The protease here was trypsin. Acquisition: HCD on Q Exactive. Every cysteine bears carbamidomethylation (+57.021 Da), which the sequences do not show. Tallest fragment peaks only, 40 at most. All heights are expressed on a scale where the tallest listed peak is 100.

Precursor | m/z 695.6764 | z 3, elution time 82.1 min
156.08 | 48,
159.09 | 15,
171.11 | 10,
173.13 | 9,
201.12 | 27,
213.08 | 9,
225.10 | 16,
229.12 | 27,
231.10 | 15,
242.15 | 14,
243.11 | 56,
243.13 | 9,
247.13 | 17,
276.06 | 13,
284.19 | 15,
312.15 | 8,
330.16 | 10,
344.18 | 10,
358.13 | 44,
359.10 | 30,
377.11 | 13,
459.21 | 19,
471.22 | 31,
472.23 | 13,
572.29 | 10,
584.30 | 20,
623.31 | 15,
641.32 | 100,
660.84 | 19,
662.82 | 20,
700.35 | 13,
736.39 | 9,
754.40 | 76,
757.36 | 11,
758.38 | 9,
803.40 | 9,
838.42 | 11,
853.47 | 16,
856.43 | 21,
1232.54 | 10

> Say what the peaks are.
- y1, 156.08
- internal LG, 171.11
- a2, 201.12
- internal ET-H2O, 213.08
- y2-H2O, 225.10
- b2, 229.12
- internal ET, 231.10
- internal LQ, 242.15
- y2, 243.11
- internal EL, 243.13
- internal CD, 276.06
- internal LGL, 284.19
- b3-H2O, 312.15
- b3, 330.16
- internal TEL, 344.18
- y3, 358.13
- internal CDT-H2O, 359.10
- internal CDT, 377.11
- b4, 459.21
- y4, 471.22
- b5, 572.29
- y5, 584.30
- y6-H2O, 623.31
- y6, 641.32
- b6, 700.35
- y7-H2O, 736.39
- y7, 754.40
- b7, 757.36
- b8-H2O, 838.42
- y8, 853.47
- b8, 856.43
- b11, 1232.54

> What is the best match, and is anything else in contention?
VETELQGVCDTVLGLLDSH [firm, 99%]

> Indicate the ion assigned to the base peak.
m/z 641.32 is due to y6, that is, the last 6 residues (GLLDSH), charge 1+.

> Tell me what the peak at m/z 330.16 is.
m/z 330.16 is assigned as b3, that is, the first 3 residues (VET), charge 1+.